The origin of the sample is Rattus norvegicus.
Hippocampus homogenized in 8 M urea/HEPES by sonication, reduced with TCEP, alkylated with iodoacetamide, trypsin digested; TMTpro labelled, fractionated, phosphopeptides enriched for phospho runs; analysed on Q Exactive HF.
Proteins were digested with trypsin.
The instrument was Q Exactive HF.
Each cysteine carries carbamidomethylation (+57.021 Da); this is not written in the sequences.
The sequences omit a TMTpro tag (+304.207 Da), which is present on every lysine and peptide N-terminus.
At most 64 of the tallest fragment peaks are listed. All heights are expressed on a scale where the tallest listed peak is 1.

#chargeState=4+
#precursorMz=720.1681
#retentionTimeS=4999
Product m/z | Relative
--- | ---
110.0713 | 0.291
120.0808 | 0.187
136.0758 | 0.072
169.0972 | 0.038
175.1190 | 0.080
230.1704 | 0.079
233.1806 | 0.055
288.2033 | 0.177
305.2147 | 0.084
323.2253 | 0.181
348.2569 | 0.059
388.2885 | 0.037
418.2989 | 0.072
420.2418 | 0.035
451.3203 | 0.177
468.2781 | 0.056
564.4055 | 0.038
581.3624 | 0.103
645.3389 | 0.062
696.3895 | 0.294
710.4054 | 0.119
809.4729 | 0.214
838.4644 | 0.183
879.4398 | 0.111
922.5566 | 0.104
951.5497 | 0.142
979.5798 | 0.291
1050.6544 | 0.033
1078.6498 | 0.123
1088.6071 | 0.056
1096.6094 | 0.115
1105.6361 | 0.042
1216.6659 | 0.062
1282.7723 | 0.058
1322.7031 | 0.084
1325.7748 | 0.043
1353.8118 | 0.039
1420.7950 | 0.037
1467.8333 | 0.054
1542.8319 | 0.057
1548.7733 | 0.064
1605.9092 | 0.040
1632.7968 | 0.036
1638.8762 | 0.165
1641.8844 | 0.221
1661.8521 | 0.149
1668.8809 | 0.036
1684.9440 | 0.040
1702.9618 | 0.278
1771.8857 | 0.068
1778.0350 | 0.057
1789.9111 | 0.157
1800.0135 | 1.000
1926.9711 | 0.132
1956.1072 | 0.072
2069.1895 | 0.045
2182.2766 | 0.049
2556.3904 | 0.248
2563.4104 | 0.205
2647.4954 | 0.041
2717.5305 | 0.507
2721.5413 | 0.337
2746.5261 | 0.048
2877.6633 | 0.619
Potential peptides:
- LYDILGVPPGASENELKK with a sodium ion in place of a proton (+21.982 Da) (unlocalised), probable, 90%
Source protein: DnaJ homolog subfamily A member 2 (Dnaja2, O35824)
Position in protein: 9-26
Precursor neutral mass: 2876.643 Da
Interpreted peaks:
451.3203,y1
1605.9092,y9
1702.9618,y10
1800.0135,y11
1956.1072,y13
2069.1895,y14
2182.2766,y15
418.2989,b1
581.3624,b2
696.3895,b3
809.4729,b4
922.5566,b5
979.5798,b6
1078.6498,b7
1638.8762,b13
1684.9440,y10-H2O
1050.6544,a7
2877.6633,prec
136.0758,imm Y
305.2147,intact tag